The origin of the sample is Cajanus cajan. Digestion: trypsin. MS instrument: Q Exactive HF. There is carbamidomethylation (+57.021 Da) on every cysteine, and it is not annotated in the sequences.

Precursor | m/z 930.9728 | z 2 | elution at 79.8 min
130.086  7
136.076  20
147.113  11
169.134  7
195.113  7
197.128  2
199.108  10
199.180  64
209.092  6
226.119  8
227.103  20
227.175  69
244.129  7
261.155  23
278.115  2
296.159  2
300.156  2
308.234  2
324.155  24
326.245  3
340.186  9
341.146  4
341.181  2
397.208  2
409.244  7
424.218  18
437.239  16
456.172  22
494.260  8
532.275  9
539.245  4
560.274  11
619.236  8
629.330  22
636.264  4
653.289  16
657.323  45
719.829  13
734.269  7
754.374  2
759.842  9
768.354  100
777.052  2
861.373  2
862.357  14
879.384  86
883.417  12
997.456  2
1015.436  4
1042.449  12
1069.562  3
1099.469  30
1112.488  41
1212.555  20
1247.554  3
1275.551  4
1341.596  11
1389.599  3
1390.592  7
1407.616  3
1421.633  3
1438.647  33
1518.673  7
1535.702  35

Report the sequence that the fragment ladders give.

A neutral mass of 1859.931 Da follows from the precursor at m/z 930.9728 with charge 2+.

y ions read from the C-terminal end; the starting point is water plus a proton (19.018):
y1 147.113: +128.095 = K
y2 261.155: +114.042 = N
y3 424.218: +163.063 = Y
y4 539.245: +115.027 = D
y5 653.289: +114.044 = N
y7 879.384: +226.095 = possibly E + P
y8 1042.449: +163.065 = Y
y9 1099.469: +57.020 = G
y10 1212.555: +113.086 = L/I
y11 1341.596: +129.041 = E
y12 1438.647: +97.051 = P
y13 1535.702: +97.055 = P
From the final y ion to the whole peptide (MH+): 325.24 = a stretch that the mass alone does not identify

b ions: N-terminus first, starting mass one proton (1.007):
b2 227.175: +226.168 = a mass that would fit L/I + L/I
b3 326.245: +99.070 = V

The steps fix [gap 226.168]VPPELGY[gap 226.095]NDYNK, where a mass stands for residues that they leave open. L = Leu or Ile.

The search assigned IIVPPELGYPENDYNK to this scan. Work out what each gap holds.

- II: calculated 226.168, observed 226.168
- PE: calculated 226.095, observed 226.095
Total: 1859.931 Da calculated, 1859.931 Da from the precursor.

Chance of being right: 99%
Ions assigned:
* 130.086 = y1-NH3
* 136.076 = imm(Y)
* 147.113 = y1
* 169.134 = int(VP-CO)
* 195.113 = int(PP)
* 197.128 = int(VP)
* 199.108 = int(PE-CO)
* 199.180 = a2
* 209.092 = int(PE-H2O)
* 227.103 = int(PE)
* 227.175 = b2
* 244.129 = y2-NH3
* 261.155 = y2
* 278.115 = int(YN)
* 300.156 = int(ELG)
* 308.234 = b3-H2O
* 324.155 = int(PPE)
* 326.245 = b3
* 340.186 = int(PEL)
* 341.146 = int(PEN)
* 397.208 = int(PELG)
* 424.218 = y3
* 437.239 = int(PPEL)
* 456.172 = int(PEND)
* 494.260 = int(PPELG)
* 539.245 = y4
* 560.274 = int(PELGY)
* 619.236 = int(PENDY)
* 636.264 = y5-NH3
* 653.289 = y5
* 657.323 = int(PPELGY)
* 719.829 = y12^2
* 759.842 = y13-NH3^2
* 768.354 = y13^2
* 861.373 = y7-H2O
* 862.357 = y7-NH3
* 879.384 = y7
* 1042.449 = y8
* 1099.469 = y9
* 1212.555 = y10
* 1341.596 = y11
* 1421.633 = y12-NH3
* 1438.647 = y12
* 1518.673 = y13-NH3
* 1535.702 = y13